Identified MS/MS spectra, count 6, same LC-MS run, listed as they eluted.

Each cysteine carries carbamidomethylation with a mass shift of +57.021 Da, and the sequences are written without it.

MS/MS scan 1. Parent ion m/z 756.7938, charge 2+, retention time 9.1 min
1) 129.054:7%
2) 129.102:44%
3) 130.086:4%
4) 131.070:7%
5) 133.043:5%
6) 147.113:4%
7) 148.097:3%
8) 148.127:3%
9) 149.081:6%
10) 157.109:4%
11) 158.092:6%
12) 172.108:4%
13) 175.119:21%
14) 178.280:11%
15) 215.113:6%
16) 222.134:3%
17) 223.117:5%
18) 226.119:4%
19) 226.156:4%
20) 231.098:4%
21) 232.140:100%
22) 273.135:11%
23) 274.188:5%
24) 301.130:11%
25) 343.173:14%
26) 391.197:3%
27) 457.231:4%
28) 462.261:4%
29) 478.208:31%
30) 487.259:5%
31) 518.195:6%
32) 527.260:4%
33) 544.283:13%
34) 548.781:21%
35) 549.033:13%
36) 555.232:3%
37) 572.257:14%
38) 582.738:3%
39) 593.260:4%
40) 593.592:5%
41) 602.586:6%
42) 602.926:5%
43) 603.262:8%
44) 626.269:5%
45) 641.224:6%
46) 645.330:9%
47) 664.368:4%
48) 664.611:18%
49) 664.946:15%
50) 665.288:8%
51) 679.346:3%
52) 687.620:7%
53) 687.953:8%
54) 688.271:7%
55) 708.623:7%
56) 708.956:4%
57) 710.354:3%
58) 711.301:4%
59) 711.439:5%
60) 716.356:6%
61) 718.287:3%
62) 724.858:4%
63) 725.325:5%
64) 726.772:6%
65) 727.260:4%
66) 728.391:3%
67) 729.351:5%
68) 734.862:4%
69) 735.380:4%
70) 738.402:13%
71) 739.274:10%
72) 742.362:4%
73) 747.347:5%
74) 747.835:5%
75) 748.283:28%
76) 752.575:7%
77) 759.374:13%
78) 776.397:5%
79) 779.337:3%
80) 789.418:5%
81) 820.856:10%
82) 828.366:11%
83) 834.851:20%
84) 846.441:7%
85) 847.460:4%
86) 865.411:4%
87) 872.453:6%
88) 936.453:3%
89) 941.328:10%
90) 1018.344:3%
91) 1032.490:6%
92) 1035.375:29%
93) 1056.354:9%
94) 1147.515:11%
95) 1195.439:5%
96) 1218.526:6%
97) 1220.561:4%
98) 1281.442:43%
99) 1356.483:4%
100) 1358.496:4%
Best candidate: HYRDCMGDMDGR
How sure: secure
Elemental formula: C58H89N21O21S3
Matched intensity: 40%
Bonds covered: 6 of 11
Observed mass: 1511.573 Da
Order not fixed by the main ion series: H1-Y2, C5-D8, M9-D10
Ion assignments: 175.119: y1 | 232.140: y2 | 478.208: y4 | 941.328: y8 | 1056.354: y9 | 301.130: b2 | 457.231: b3 | 572.257: b4 | 1035.375: b8 | 518.195: b8++ | 1281.442: b10 | 641.224: b10++ | 157.109: y1-H2O | 158.092: y1-NH3 | 215.113: y2-NH3 | 1195.439: y10-NH3 | 1358.496: y11-NH3 | 555.232: b4-NH3 | 1018.344: b8-NH3 | 273.135: a2 | 748.283: prec-NH3++ | 133.043: imm. C(cam)

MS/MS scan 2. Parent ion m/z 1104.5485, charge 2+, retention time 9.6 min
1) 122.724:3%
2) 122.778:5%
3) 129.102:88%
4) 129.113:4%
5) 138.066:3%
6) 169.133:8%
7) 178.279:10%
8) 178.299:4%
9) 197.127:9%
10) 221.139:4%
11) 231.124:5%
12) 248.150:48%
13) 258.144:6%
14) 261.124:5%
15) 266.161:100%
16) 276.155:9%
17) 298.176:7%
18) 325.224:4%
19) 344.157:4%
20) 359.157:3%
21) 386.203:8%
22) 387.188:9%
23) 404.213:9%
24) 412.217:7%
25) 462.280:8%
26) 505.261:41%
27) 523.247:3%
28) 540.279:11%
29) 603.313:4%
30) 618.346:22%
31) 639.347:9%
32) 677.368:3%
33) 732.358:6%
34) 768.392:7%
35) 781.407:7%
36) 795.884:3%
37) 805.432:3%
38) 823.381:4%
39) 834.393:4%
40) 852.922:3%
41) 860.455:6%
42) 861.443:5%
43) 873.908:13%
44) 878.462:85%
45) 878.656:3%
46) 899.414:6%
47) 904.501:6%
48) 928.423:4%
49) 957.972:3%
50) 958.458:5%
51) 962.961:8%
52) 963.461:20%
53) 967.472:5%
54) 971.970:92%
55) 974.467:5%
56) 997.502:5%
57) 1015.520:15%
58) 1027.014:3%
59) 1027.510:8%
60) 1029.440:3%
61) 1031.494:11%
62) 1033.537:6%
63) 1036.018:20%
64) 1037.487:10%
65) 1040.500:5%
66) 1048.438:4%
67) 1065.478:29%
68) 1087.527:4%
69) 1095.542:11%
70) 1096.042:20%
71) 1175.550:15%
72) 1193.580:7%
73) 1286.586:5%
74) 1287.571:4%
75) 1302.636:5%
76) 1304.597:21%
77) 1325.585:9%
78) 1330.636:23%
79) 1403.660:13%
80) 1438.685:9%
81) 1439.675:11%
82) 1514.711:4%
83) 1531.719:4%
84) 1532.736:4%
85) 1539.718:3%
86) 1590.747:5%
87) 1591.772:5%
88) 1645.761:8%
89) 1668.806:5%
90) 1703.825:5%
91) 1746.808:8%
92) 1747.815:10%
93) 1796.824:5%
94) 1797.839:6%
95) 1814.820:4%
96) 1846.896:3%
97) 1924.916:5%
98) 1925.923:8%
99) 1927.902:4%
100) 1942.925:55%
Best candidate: HKPVTNQVECHPYLTQEK
How sure: secure
Elemental formula: C96H150N28O30S
Matched intensity: 83%
Bonds covered: 16 of 17
Observed mass: 2207.082 Da
Order not fixed by the main ion series: P3-V4
Ion assignments: 276.155: y2 | 404.213: y3 | 505.261: y4 | 618.346: y5 | 781.407: y6 | 878.462: y7 | 1015.520: y8 | 1175.550: y9 | 1304.597: y10 | 1403.660: y11 | 1531.719: y12 | 1645.761: y13 | 823.381: y13++ | 1746.808: y14 | 873.908: y14++ | 1942.925: y16 | 971.970: y16++ | 1036.018: y17++ | 266.161: b2 | 462.280: b4 | 677.368: b6 | 805.432: b7 | 904.501: b8 | 1033.537: b9 | 1193.580: b10 | 1330.636: b11 | 1590.747: b13 | 795.884: b13++ | 1703.825: b14 | 1031.494: b17++ | 129.102: y1-H2O | 258.144: y2-H2O | 386.203: y3-H2O | 387.188: y3-NH3 | 860.455: y7-H2O | 861.443: y7-NH3 | 997.502: y8-H2O | 1286.586: y10-H2O | 1287.571: y10-NH3 | 1924.916: y16-H2O | 962.961: y16-H2O++ | 963.461: y16-NH3++ | 1027.014: y17-H2O++ | 1027.510: y17-NH3++ | 248.150: b2-H2O | 957.972: b16-H2O++ | 958.458: b16-NH3++ | 1302.636: a11 | 1095.542: prec-H2O++ | 1096.042: prec-NH3++ | 169.133: internal PV-CO | 197.127: internal PV | 261.124: internal PY | 298.176: internal PVT | 325.224: internal KPV | 344.157: internal TNQ | 359.157: internal TQE | 412.217: internal PVTN | 540.279: internal PVTNQ | 603.313: internal PYLTQ | 639.347: internal PVTNQV | 732.358: internal PYLTQE | 1532.736: y12 M+1 | 1747.815: y14 M+1 | 1925.923: y16-H2O M+1

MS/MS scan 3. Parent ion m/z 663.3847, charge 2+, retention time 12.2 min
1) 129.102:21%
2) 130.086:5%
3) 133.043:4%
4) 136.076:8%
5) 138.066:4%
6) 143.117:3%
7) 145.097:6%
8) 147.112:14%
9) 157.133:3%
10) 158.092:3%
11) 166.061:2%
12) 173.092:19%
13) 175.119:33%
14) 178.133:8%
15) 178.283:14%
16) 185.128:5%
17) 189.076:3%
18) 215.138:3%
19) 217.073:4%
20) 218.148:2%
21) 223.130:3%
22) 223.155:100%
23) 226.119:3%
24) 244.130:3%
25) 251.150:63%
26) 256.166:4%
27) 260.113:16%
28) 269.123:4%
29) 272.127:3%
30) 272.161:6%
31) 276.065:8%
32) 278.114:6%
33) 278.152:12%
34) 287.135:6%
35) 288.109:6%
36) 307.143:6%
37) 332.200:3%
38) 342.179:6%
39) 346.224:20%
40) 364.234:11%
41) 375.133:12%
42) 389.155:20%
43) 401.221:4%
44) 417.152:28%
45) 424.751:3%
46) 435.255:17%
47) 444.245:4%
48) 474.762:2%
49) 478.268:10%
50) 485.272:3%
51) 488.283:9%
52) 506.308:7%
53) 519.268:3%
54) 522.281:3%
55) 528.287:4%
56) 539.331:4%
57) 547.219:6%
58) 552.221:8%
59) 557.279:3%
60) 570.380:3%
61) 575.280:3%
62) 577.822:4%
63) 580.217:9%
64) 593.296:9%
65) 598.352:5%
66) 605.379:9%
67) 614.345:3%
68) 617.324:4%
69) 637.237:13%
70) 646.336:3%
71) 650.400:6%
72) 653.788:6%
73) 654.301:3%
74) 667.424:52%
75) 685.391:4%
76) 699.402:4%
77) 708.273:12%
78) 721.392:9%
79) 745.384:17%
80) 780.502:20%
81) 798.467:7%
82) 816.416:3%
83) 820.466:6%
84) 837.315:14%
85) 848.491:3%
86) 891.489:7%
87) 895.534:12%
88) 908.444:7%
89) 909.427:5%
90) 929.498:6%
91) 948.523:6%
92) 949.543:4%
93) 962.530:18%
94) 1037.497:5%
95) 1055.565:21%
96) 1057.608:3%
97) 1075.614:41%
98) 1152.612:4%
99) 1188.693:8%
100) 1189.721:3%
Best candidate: HIIAAVKDTVMK
How sure: secure
Elemental formula: C59H104N16O16S
Matched intensity: 40%
Bonds covered: 11 of 11
Observed mass: 1324.755 Da
Order not fixed by the main ion series: none
Ion assignments: 147.112: y1 | 278.152: y2 | 478.268: y4 | 593.296: y5 | 721.392: y6 | 820.466: y7 | 891.489: y8 | 962.530: y9 | 1075.614: y10 | 1188.693: y11 | 251.150: b2 | 364.234: b3 | 506.308: b5 | 605.379: b6 | 848.491: b8 | 424.751: b8++ | 949.543: b9 | 129.102: y1-H2O | 130.086: y1-NH3 | 575.280: y5-H2O | 1057.608: y10-H2O | 346.224: b3-H2O | 223.155: a2 | 256.166: internal IAA | 444.245: internal VKDT
Likely also present: TAVCDIPPRGLK/2 at m/z 663.86, with 173.092: b2 | 272.161: b3 | 547.219: b5 | 667.424: y6 | 780.502: y7 | 895.534: y8 | 1055.565: y9

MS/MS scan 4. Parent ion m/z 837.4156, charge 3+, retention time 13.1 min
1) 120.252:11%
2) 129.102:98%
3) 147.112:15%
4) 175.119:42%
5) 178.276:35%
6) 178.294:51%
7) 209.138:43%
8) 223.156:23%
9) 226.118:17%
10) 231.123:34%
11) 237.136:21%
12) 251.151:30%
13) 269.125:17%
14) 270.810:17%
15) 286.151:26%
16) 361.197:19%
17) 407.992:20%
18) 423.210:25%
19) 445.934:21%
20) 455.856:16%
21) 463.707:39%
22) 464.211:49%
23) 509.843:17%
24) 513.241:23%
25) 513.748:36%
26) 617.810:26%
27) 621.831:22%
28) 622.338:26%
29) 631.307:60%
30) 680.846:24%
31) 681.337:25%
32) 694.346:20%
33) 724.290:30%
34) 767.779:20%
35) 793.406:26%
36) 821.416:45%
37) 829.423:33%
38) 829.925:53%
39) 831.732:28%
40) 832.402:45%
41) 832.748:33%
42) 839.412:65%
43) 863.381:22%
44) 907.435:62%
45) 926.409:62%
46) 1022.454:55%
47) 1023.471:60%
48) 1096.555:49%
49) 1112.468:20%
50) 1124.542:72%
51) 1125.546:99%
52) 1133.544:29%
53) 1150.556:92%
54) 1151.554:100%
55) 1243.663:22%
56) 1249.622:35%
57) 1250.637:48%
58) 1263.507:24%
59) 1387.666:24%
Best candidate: ERHPGSFDVVHVKDANGNGFATR
How sure: probable
Elemental formula: C108H164N36O34
Matched intensity: 43%
Bonds covered: 10 of 22
Observed mass: 2509.225 Da
Order not fixed by the main ion series: E1-R2, P4-D8, A15-T22
Ion assignments: 175.119: y1 | 907.435: y9 | 1022.454: y10 | 1150.556: y11 | 1249.622: y12 | 286.151: b2 | 423.210: b3 | 926.409: b8 | 463.707: b8++ | 513.241: b9++ | 1124.542: b10 | 631.307: b11++ | 680.846: b12++ | 1133.544: y11-NH3 | 269.125: b2-NH3 | 1096.555: a10 | 831.732: prec-NH3+++ | 1125.546: b10 M+1 | 1151.554: y11 M+1

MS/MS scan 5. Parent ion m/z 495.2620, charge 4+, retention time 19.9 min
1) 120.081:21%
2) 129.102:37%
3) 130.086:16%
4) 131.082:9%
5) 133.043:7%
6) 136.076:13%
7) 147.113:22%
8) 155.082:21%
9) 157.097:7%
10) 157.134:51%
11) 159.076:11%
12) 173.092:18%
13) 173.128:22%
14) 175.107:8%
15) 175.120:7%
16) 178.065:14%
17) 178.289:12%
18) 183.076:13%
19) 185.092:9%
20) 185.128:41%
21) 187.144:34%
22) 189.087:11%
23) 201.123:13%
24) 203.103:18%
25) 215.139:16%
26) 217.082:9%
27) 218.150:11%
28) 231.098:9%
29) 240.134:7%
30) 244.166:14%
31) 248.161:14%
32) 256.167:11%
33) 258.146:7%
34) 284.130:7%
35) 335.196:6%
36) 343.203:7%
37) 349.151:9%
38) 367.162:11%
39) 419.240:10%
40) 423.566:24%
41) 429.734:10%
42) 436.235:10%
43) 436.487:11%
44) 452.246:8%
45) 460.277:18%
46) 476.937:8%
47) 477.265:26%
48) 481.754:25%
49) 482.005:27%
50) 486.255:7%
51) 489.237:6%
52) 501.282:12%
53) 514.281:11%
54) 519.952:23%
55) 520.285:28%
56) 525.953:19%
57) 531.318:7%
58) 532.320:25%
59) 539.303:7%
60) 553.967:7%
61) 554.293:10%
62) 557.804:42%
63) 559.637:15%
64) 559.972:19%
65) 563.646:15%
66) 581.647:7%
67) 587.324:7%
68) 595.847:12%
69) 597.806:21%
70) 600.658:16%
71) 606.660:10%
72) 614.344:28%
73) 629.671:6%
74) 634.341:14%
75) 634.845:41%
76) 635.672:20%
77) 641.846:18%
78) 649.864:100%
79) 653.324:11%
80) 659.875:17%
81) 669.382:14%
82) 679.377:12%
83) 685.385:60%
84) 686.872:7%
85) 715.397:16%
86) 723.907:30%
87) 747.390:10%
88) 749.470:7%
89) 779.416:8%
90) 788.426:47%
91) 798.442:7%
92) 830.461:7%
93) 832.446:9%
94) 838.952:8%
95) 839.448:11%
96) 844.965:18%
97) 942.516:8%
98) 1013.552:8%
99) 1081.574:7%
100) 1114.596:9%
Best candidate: EATTEQQLRELFEKQK
How sure: secure
Elemental formula: C85H140N24O30
Matched intensity: 22%
Bonds covered: 8 of 15
Observed mass: 1977.019 Da
Order not fixed by the main ion series: E1-T3, R9-L11, F12-Q15
Ion assignments: 147.113: y1 | 679.377: y5 | 539.303: y8++ | 595.847: y9++ | 659.875: y10++ | 723.907: y11++ | 788.426: y12++ | 525.953: y12+++ | 838.952: y13++ | 559.637: y13+++ | 129.102: y1-H2O | 130.086: y1-NH3 | 258.146: y2-NH3 | 452.246: y7-H2O++ | 715.397: y11-NH3++ | 779.416: y12-H2O++ | 183.076: b2-H2O | 173.092: a2 | 120.081: imm. F | 559.972: y13+++ M+1 | 839.448: y13++ M+1
Likely also present: LAALTAADRVPWAK/3 at m/z 494.95, with 185.128: b2 | 218.150: y2 | 256.167: b3 | 501.282: y4 | 942.516: y8 | 1013.552: y9 | 1114.596: y10

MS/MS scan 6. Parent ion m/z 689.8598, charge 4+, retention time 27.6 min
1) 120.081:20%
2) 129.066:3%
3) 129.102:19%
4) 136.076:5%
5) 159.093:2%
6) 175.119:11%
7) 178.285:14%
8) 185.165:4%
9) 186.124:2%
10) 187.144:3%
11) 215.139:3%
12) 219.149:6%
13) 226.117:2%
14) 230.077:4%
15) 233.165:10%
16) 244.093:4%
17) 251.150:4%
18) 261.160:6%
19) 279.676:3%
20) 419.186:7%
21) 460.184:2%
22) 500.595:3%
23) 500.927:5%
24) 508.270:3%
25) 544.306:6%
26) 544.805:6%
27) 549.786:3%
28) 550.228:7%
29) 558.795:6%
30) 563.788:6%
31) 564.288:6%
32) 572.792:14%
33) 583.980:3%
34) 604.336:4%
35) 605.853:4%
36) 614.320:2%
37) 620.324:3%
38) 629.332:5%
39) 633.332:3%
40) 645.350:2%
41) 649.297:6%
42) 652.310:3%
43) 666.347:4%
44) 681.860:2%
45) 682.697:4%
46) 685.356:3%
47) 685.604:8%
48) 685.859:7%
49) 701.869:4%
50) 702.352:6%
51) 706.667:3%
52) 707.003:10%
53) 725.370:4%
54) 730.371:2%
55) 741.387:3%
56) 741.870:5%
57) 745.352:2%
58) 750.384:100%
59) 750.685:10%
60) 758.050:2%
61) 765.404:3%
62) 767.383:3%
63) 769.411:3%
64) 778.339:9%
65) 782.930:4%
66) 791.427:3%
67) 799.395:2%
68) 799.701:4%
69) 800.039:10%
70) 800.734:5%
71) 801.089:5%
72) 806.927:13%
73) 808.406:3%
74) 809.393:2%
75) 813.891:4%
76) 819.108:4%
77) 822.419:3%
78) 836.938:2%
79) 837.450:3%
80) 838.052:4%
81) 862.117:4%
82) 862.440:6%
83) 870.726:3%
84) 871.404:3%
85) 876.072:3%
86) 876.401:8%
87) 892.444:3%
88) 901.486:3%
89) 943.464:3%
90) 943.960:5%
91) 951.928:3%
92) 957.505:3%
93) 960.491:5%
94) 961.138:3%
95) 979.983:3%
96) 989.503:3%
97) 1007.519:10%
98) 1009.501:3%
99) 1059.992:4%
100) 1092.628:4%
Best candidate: ENLKVFEFHLPAEDMAVIDRLNR
How sure: probable
Elemental formula: C123H194N34O36S
Matched intensity: 43%
Bonds covered: 9 of 22
Observed mass: 2755.410 Da
Order not fixed by the main ion series: E1-N2, L3-K4, V5-F8, P11-A12, E13-D14, M15-D19, R20-N22
Ion assignments: 175.119: y1 | 279.676: y4++ | 544.306: y9++ | 666.347: y11++ | 750.384: y13++ | 500.595: y13+++ | 806.927: y14++ | 583.980: y15+++ | 758.050: y19+++ | 244.093: b2 | 1007.519: b8 | 572.792: b9++ | 629.332: b10++ | 741.387: y13-H2O++ | 741.870: y13-NH3++ | 989.503: b8-H2O | 563.788: b9-H2O++ | 620.324: b10-H2O++ | 685.356: prec-H2O++++ | 685.604: prec-NH3++++ | 251.150: internal HL | 120.081: imm. F | 544.805: y9++ M+1 | 564.288: b9-H2O++ M+1 | 685.859: prec-NH3++++ M+1

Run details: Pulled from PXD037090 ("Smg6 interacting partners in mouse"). The sample was prepared from Mus musculus. Adult mouse testis lysate in nondenaturing buffer; IP with anti-SMG6, anti-SMG7 or rabbit IgG on Dynabeads Protein G; washed; nanoLC (C18, 30 min gradient) Orbitrap MS with HCD data-dependent acquisition. Experimental condition: material: chromatoid body from testis; genotype: Smg6 germ-cell conditional knockout (Ngn3-Cre); extract: DDX4 immunoprecipitation (chromatoid body isolation). Protease: trypsin. MS2 spectra: HCD, acquired on LTQ Orbitrap Elite.